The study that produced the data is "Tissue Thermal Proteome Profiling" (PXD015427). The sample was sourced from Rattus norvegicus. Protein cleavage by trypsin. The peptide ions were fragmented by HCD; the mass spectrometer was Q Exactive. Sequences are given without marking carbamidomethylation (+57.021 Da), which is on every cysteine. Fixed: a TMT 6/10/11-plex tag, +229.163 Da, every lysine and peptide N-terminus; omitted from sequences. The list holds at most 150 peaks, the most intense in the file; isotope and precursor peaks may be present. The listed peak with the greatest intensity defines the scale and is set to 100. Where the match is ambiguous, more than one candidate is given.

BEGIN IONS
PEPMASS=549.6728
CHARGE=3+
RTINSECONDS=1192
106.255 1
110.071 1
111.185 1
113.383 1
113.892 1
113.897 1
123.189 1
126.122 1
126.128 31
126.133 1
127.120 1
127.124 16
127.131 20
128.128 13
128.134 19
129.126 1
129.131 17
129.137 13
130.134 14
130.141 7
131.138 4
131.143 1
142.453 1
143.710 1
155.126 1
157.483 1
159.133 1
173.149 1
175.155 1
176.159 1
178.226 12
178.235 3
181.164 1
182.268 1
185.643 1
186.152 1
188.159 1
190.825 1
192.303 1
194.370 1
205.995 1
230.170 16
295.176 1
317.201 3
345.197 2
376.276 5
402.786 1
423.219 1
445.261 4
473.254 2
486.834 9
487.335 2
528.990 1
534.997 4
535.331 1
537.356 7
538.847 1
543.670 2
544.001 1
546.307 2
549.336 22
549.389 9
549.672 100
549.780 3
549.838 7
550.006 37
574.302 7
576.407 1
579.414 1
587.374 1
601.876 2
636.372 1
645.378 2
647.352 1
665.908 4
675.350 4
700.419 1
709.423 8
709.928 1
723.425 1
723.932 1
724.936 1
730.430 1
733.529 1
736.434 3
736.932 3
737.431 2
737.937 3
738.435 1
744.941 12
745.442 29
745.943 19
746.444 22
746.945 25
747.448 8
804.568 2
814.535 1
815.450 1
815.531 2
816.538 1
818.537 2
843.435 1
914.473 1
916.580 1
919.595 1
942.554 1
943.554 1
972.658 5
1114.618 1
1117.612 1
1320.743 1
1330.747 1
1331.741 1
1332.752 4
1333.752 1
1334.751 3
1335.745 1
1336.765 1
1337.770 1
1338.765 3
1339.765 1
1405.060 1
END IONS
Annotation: [(376.276, "y1"), (733.529, "y2"), (804.568, "y3"), (402.786, "y3^2"), (972.658, "y5"), (486.834, "y5^2"), (537.356, "y6^2"), (601.876, "y7^2"), (665.908, "y8^2"), (317.201, "b1"), (445.261, "b2"), (574.302, "b3"), (675.350, "b4"), (843.435, "b6"), (914.473, "b7"), (636.372, "b8^2"), (546.307, "a3"), (647.352, "a4"), (543.670, "prec-H2O^3"), (549.672, "prec^3"), (230.170, "cleaved tag"), (126.122, "reporter"), (126.128, "reporter"), (126.133, "reporter"), (127.120, "reporter"), (127.124, "reporter"), (127.131, "reporter"), (128.128, "reporter"), (128.134, "reporter"), (129.126, "reporter"), (129.131, "reporter"), (129.137, "reporter"), (130.134, "reporter"), (130.141, "reporter"), (131.138, "reporter"), (131.143, "reporter"), (487.335, "y5^2 M+1"), (544.001, "prec-H2O^3 M+1"), (550.006, "prec^3 M+1")]
Call: SQETPAAKK
How sure: high, 99%
Chemical formula: C64[13C]12H130N15[15N]3O21 | Calculated monoisotopic mass: 1645.9972 Da | Precursor mass error: -0.4 ppm | Backbone bonds with an ion: 7 of 8 | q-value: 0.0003 | Organism: Rattus norvegicus | Neutral mass: 1645.997 Da